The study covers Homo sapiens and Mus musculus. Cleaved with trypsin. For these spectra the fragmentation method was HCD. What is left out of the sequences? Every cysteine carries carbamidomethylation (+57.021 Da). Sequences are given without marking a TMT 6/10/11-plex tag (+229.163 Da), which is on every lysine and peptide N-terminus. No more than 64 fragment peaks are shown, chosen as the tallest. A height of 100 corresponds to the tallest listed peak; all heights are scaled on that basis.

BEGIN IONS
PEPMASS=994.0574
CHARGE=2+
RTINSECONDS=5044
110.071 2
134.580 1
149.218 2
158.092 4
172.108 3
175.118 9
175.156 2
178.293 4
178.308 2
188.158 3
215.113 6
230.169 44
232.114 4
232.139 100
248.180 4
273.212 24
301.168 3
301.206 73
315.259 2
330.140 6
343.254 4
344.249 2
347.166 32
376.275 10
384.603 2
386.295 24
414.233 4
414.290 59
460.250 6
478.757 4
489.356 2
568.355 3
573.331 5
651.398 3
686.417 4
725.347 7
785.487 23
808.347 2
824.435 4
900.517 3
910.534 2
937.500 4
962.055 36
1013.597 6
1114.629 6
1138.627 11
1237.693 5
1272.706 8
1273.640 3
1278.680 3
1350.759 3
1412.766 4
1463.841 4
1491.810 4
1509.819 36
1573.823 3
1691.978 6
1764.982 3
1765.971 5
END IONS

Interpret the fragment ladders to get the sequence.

The neutral mass is 1986.100 Da for the 2+ precursor at m/z 994.0574.

y ladder as read from the C-terminus, with water plus a proton (19.018) as the base:
y1 175.118: +156.100 = R
y2 232.139: +57.021 = G
y3 347.166: +115.027 = a gap consistent with D
y4 460.250: +113.084 = L/I
y5 573.331: +113.081 = L/I
y6 686.417: +113.086 = L/I
y7 785.487: +99.070 = V
y8 900.517: +115.030 = D
y9 1013.597: +113.080 = L/I
y 1272.706: +259.109 = a gap that may be C(+57.02) + V, or M + Q (this step gives no order)
y 1573.823: +301.117 = a gap that may be D + W (this step gives no order)
Subtracting the last y ion from MH+: 413.28 = a gap that may be A + L/I, after taking off the terminal +229.16 (this step gives no order)

b series, read from the N-terminus, starting from a proton (1.007):
b1 301.206: +300.199 = A with the terminal +229.16
b2 414.290: +113.084 = L/I

What the steps support is AL[gap 301.117][gap 259.109]LDVLLL[gap 115.027]GR; they leave the rest open. L stands for leucine or isoleucine, which have the same mass.

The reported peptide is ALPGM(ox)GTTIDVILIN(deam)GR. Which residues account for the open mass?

- PGM(ox): calculated 301.110, observed 301.117
- GTT: calculated 259.117, observed 259.109
- N(deam): calculated 115.027, observed 115.027
Peptide mass: 1986.102 Da (calculated).

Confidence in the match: 98%
Fragment ions: 232.139 y2; 301.206 b1; 414.290 b2; 230.169 whole tag; 1509.819 y15-CH4SO; 962.055 prec-CH4SO++; 347.166 y3; 273.212 a1; 386.295 a2; 785.487 y7; 1138.627 b10-CH4SO; 175.118 y1; 1272.706 y12; 1013.597 y9; 330.140 y3-NH3; 215.113 y2-NH3; 460.250 y4; 1691.978 b15-CH4SO; 1237.693 b11-CH4SO; 573.331 y5; 158.092 y1-NH3; 686.417 y6; 1412.766 y14-CH4SO; 1573.823 y15; 900.517 y8; 651.398 b5-CH4SO